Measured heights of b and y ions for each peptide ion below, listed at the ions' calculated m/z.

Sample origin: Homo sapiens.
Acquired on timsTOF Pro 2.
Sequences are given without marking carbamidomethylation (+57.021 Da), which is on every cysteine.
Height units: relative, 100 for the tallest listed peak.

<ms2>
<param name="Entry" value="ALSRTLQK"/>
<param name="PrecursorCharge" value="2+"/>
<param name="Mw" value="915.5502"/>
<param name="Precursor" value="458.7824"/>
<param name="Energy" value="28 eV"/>
<mass_to_charge>272.1605 428.2616 642.3933 645.4042 732.4363 770.4519 845.5203</mass_to_charge>
<height>100 79 49 42 52 46 71</height>
<ann>"b3" "b4" "b6" "y5" "y6" "b7" "y7"</ann>
</ms2>

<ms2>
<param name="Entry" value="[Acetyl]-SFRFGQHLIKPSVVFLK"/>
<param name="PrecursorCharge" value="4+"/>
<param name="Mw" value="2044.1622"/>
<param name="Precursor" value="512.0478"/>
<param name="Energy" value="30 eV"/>
<mass_to_charge>395.2471 506.3337 508.2591 605.4021 637.3093 692.4341 720.8910 765.3679 770.4252 789.4869 819.9594 902.4268 917.5818 1128.5948</mass_to_charge>
<height>75 67 97 63 94 60 73 43 100 29 68 29 9 51</height>
<ann>"y7(2+)" "y4" "b8(2+)" "y5" "b5" "y6" "b12(2+)" "b6" "b13(2+)" "y7" "b14(2+)" "b7" "y8" "b9"</ann>
</ms2>

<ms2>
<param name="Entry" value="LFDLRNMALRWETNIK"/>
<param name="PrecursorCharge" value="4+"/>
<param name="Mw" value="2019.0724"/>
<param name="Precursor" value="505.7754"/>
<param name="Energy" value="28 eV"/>
<mass_to_charge>261.1598 475.2875 530.3009 631.3397 759.4148 790.4094 880.9487</mass_to_charge>
<height>100 30 59 94 38 66 67</height>
<ann>"b2" "y4" "y8(2+)" "y10(2+)" "b6" "y6" "b14(2+)"</ann>
</ms2>

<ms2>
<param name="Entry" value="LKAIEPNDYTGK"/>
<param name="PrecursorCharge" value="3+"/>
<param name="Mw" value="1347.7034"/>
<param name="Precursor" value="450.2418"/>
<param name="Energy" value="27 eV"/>
<mass_to_charge>305.1819 313.2234 383.7265 426.3075 441.2400 468.2453 555.3501 583.2722 697.3151 766.4457 794.3679</mass_to_charge>
<height>40 60 94 100 91 71 27 33 70 6 27</height>
<ann>"y3" "b3" "b7(2+)" "b4" "b8(2+)" "y4" "b5" "y5" "y6" "b7" "y7"</ann>
</ms2>

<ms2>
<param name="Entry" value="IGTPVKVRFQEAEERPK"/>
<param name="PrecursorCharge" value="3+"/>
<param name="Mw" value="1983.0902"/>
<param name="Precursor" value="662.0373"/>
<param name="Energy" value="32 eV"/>
<mass_to_charge>244.1656 365.1981 369.2133 468.2816 529.3093 628.3615 645.3335 658.3519 663.8801 694.8677 729.3890 758.9152 792.9227 808.4493 856.9758 858.4316 870.9732 907.4996 936.0103</mass_to_charge>
<height>47 61 51 45 76 7 87 100 99 100 71 73 56 58 66 65 67 47 69</height>
<ann>"y2" "y6(2+)" "b4" "b5" "y4" "b11(2+)" "y10(2+)" "y5" "b12(2+)" "y11(2+)" "y6" "y12(2+)" "b14(2+)" "y13(2+)" "y14(2+)" "y7" "b15(2+)" "y15(2+)" "y16(2+)"</ann>
</ms2>

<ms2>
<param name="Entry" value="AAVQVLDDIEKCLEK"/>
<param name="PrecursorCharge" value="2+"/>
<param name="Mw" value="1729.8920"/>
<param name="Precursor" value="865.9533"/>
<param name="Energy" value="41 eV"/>
<mass_to_charge>276.1554 370.2085 469.2769 549.2701 582.3610 677.3651 697.3879 806.4077 812.4149 919.4918 925.4989 1034.5187 1149.5457 1182.6365 1262.6296 1361.6981 1584.7938</mass_to_charge>
<height>74 100 53 63 93 65 35 31 81 36 50 12 38 39 63 24 29</height>
<ann>"y2" "b4" "b5" "y4" "b6" "y5" "b7" "y6" "b8" "y7" "b9" "y8" "y9" "b11" "y10" "y11" "b14"</ann>
</ms2>

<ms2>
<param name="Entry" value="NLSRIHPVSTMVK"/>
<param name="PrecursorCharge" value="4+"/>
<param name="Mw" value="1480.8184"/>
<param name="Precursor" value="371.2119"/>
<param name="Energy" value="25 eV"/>
<mass_to_charge>228.1343 246.1812 377.2217 459.2694 471.2674 478.2694 506.2864 565.3014 664.3698 721.4104 761.4226</mass_to_charge>
<height>73 80 54 73 100 61 56 73 41 36 26</height>
<ann>"b2" "y2" "y3" "b8(2+)" "b4" "y4" "y9(2+)" "y5" "y6" "b6" "y7"</ann>
</ms2>

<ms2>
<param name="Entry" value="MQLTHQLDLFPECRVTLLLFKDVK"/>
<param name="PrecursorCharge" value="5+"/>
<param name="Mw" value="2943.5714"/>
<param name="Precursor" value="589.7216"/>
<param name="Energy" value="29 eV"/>
<mass_to_charge>246.1812 370.1814 474.2381 484.2369 540.7789 636.3715 749.4556 810.9608 852.4396 859.4871 862.5397 933.0213 967.4666 989.5634 1080.5507</mass_to_charge>
<height>45 100 99 81 98 31 62 95 49 60 45 85 35 58 50</height>
<ann>"y2" "b6(2+)" "b4" "b8(2+)" "b9(2+)" "y5" "y6" "y13(2+)" "b7" "y14(2+)" "y7" "y15(2+)" "b8" "y16(2+)" "b9"</ann>
</ms2>

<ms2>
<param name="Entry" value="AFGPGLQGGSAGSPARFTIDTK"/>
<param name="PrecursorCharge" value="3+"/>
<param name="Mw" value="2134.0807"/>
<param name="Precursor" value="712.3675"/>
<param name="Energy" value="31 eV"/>
<mass_to_charge>219.1128 248.1605 276.1343 363.1874 373.1870 430.2085 476.2665 476.2715 524.7929 543.2925 568.3090 577.3192 596.8196 632.3383 671.3511 675.8542 704.3650 706.3575 724.3876 728.3726 732.8757 779.8917 785.3940 796.9050 830.4155 853.4470 872.4261 880.4887 881.9578 886.9576 930.4841 943.4632 944.4710 951.5258 958.9949 1000.4847 1032.5291 1048.5786 1087.5167 1135.6106 1192.6321 1263.6692 1350.7012 1411.7076 1464.7441 1592.8027</mass_to_charge>
<height>14 21 20 9 11 15 7 4 15 43 16 9 15 16 28 12 25 17 7 8 100 7 1 67 8 22 2 9 54 12 51 8 22 9 70 6 12 1 7 12 5 3 5 6 4 6</height>
<ann>"b2" "y2" "b3" "y3" "b4" "b5" "y8(2+)" "y4" "y9(2+)" "b6" "y10(2+)" "y5" "y11(2+)" "y12(2+)" "b7" "y13(2+)" "y14(2+)" "b16(2+)" "y6" "b8" "y15(2+)" "b17(2+)" "b9" "y16(2+)" "b18(2+)" "y17(2+)" "b10" "y7" "y18(2+)" "b19(2+)" "y19(2+)" "b11" "b20(2+)" "y8" "y20(2+)" "b12" "y21(2+)" "y9" "b13" "y10" "y11" "y12" "y13" "b16" "y15" "y16"</ann>
</ms2>

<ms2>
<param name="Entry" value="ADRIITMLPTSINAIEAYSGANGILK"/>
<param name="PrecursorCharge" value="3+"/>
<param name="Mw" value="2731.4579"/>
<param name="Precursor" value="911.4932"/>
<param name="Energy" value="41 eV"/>
<mass_to_charge>373.2809 544.3453 556.8102 569.3406 600.3263 615.3824 670.3882 672.4039 713.8898 749.4083 759.4359 801.4287 870.4717 905.9902 909.9835 914.5128 922.4993 987.5219 993.5364 1031.0378 1059.5486 1112.6133 1122.5790 1199.6453 1235.6631 1237.1414 1293.6835 1306.7002 1312.7294 1420.7430 1426.7722</mass_to_charge>
<height>83 39 56 87 78 44 53 49 42 57 34 26 51 77 70 98 44 13 44 100 34 14 37 43 48 56 36 10 5 38 18</height>
<ann>"y3" "y5" "b10(2+)" "b5" "b11(2+)" "y6" "b6" "y7" "b13(2+)" "b14(2+)" "y8" "b7" "b16(2+)" "b17(2+)" "y18(2+)" "b8" "y9" "b18(2+)" "y10" "b19(2+)" "b20(2+)" "b10" "y11" "b11" "y12" "b24(2+)" "b25(2+)" "y13" "b12" "y14" "b13"</ann>
</ms2>

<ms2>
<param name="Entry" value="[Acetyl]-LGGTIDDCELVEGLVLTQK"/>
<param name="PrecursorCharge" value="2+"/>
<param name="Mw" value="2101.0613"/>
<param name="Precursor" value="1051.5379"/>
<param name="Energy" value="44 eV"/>
<mass_to_charge>376.2191 489.3031 588.3715 599.3035 701.4556 758.4771 887.5197 986.5881 1099.6721 1228.7147 1503.7723 1618.7993</mass_to_charge>
<height>20 35 61 4 35 39 100 39 31 18 14 4</height>
<ann>"y3" "y4" "y5" "b6" "y6" "y7" "y8" "y9" "y10" "y11" "y13" "y14"</ann>
</ms2>

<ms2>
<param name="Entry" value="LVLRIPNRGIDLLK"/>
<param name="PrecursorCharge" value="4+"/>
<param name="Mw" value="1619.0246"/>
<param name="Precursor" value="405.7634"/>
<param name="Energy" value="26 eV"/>
<mass_to_charge>260.1969 373.2809 482.3449 488.3079 513.3087 566.8693 624.3828 647.9013 658.4134 680.9248 1025.6102 1247.7583</mass_to_charge>
<height>6 44 49 57 51 40 100 79 35 53 26 11</height>
<ann>"y2" "y3" "b4" "y4" "y9(2+)" "b10(2+)" "b11(2+)" "y11(2+)" "y6" "b12(2+)" "y9" "b11"</ann>
</ms2>

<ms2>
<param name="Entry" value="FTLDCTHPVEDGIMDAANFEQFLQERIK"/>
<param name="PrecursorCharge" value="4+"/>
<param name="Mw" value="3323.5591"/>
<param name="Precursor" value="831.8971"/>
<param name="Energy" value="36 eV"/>
<mass_to_charge>249.1234 337.2032 362.2074 416.2980 438.1895 467.2794 477.2344 486.7158 531.3087 536.2501 545.3406 595.8300 600.7714 637.2650 658.2848 669.3643 673.3992 686.7955 726.3857 743.3376 761.9042 786.4832 797.4229 854.9363 866.3713 875.3716 901.8898 920.4565 933.5516 937.4084 976.9986 994.4299 1005.5093 1061.6102 1063.0228 1067.9641 1071.4928 1127.5441 1132.4854 1177.0782 1190.6528 1200.5354 1225.6046 1294.1342 1315.5624 1337.7212 1344.6580 1372.5837 1451.7642 1485.6678 1522.8013 1593.8384</mass_to_charge>
<height>67 22 28 13 12 19 25 15 16 15 17 19 23 16 18 19 24 36 13 17 26 15 54 100 19 22 12 100 20 10 11 14 26 19 22 10 9 26 8 17 19 14 43 11 7 13 15 5 11 17 7 12</height>
<ann>"b2" "y5(2+)" "b3" "y3" "b7(2+)" "y7(2+)" "b4" "b8(2+)" "y8(2+)" "b9(2+)" "y4" "y9(2+)" "b10(2+)" "b5" "b11(2+)" "y10(2+)" "y5" "b12(2+)" "y11(2+)" "b13(2+)" "y12(2+)" "y6" "y13(2+)" "y14(2+)" "b15(2+)" "b7" "b16(2+)" "y15(2+)" "y7" "b17(2+)" "y16(2+)" "b18(2+)" "y17(2+)" "y8" "y18(2+)" "b19(2+)" "b9" "y19(2+)" "b20(2+)" "y20(2+)" "y9" "b10" "y21(2+)" "y22(2+)" "b11" "y10" "y23(2+)" "b12" "y11" "b13" "y12" "y13"</ann>
</ms2>

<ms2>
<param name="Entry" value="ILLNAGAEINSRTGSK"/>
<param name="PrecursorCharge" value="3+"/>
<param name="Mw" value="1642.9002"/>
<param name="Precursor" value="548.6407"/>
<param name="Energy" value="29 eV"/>
<mass_to_charge>227.1754 340.2595 454.3024 496.2620 525.3395 548.3151 560.2913 595.8098 635.3471 652.8313 677.3779 709.3734 749.3900 749.4046 765.9153 862.4741 991.5167 1062.5538 1119.5753 1190.6124</mass_to_charge>
<height>28 9 32 32 15 32 32 97 20 46 2 100 20 20 54 7 18 18 11 10</height>
<ann>"b2" "b3" "b4" "y9(2+)" "b5" "y5" "y11(2+)" "y12(2+)" "y6" "y13(2+)" "b13(2+)" "y14(2+)" "y7" "b15(2+)" "y15(2+)" "y8" "y9" "y10" "y11" "y12"</ann>
</ms2>